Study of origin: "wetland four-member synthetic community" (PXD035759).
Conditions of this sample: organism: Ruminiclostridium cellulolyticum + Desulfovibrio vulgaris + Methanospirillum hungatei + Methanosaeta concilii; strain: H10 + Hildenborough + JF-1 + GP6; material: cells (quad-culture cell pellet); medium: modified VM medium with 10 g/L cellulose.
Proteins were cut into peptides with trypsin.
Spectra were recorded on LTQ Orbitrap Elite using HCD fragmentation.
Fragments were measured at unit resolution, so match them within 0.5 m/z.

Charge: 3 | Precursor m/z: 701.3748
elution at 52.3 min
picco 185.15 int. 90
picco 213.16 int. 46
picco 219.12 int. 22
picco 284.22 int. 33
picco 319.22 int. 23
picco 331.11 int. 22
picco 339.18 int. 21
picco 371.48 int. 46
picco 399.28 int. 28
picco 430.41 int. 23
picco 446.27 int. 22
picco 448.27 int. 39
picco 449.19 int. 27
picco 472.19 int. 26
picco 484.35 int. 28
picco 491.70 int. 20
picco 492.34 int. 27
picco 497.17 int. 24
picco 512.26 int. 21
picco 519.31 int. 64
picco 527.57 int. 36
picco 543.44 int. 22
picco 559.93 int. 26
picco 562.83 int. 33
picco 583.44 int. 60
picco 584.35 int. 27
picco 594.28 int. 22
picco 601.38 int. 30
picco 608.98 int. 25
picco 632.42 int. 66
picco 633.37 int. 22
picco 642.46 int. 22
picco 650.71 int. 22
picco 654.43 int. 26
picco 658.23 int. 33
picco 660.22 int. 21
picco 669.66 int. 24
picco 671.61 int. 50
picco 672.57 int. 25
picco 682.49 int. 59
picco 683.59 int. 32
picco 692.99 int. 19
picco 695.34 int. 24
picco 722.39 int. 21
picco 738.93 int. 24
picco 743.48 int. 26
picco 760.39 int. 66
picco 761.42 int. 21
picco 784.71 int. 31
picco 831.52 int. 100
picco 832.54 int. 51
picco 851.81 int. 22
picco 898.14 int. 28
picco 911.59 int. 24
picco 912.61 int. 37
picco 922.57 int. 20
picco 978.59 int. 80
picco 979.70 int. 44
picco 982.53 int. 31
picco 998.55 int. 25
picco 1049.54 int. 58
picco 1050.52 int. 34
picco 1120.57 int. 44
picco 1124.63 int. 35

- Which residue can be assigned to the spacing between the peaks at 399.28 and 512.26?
  The gap equals 112.98 and corresponds to leucine or isoleucine (L/I), which has a residue mass of 113.08.

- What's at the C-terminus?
  K = lysine.

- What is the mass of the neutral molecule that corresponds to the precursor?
  Result 2101.103 Da; calc: (m/z − 1.00728) × 3.

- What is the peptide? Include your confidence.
  VLADLAVNDAAAFAQLAETAK (99%)

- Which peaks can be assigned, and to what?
  185.15	a2
213.16	b2
284.22	b3
319.22	y3
399.28	b4
448.27	y4
484.35	a5
491.70	b10²⁺
512.26	b5
519.31	y5
527.57	b11²⁺
562.83	b12²⁺
583.44	b6
584.35	b6 iso1
632.42	y6
633.37	y6 iso1
682.49	b7
683.59	b7 iso1
760.39	y7 or y15²⁺
831.52	y8
832.54	y8 iso1
911.59	b9
978.59	y9
979.70	y9 iso1
982.53	b10
1049.54	y10
1050.52	y10 iso1
1120.57	y11
1124.63	b12